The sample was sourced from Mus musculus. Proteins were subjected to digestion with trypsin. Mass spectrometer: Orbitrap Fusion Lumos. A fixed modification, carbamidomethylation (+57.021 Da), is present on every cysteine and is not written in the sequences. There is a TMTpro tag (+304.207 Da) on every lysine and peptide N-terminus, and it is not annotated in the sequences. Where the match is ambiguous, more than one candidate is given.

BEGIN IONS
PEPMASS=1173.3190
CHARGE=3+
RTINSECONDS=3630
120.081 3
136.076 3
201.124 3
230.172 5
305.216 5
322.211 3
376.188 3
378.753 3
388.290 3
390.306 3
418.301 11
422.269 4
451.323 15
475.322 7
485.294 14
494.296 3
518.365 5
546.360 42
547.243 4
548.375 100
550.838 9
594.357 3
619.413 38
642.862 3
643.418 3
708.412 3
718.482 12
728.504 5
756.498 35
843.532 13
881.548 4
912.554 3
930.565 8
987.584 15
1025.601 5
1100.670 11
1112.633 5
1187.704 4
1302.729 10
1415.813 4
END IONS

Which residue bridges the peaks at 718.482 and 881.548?
The spacing comes out at 163.066. That corresponds to tyrosine (Y), residue mass 163.063.

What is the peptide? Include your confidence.
  LGAPISSGLSDLFDLTSGVGTLSGSYVAPK	99%

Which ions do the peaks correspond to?
y1 451.32; y2 548.38; y3 619.41; y4 718.48; y5 881.55; y7 1025.60; y8 1112.63; b1 418.30; b2 475.32; b3 546.36; b4 643.42; b5 756.50; b6 843.53; b7 930.57; b8 987.58; b9 1100.67; b10 1187.70; b11 1302.73; b12 1415.81; b7-H2O 912.55; a1 390.31; a3 518.37; a5 728.50; int(IS) 201.12; int(DLF) 376.19; imm. F 120.08; imm. Y 136.08; whole tag 305.22